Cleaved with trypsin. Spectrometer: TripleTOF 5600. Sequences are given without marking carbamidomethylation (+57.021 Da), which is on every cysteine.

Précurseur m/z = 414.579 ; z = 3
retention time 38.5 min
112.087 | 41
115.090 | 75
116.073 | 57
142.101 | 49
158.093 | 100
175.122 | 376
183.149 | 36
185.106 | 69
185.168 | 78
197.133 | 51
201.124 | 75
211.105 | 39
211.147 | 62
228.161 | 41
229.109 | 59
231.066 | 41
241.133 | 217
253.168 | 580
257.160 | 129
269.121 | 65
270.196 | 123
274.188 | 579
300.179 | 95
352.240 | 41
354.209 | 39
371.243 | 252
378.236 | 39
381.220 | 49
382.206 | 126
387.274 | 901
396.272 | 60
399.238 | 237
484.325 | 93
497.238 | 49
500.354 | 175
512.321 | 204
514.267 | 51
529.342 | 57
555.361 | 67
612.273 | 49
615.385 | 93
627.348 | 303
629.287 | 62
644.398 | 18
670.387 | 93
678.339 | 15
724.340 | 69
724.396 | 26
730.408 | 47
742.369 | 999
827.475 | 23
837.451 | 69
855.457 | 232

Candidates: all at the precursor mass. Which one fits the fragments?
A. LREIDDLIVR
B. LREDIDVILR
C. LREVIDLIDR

A. Matching the b and y ions to the spectrum gives 12 for A, 8 for B and 3 for C.

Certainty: 99%
Explained peaks: R-NH3 immonium 112.087; y1-NH3 158.093; y1 175.122; b2-NH3 253.168; y2-NH3 257.160; b2 270.196; y2 274.188; a3 371.243; b3-H2O 381.220; b3-NH3 382.206; y3 387.274; b3 399.238; a4 484.325; y4 500.354; b4 512.321; internal REID 514.267; y5 615.385; b5 627.348; y6 730.408; b6 742.369; b7-H2O 837.451; b7 855.457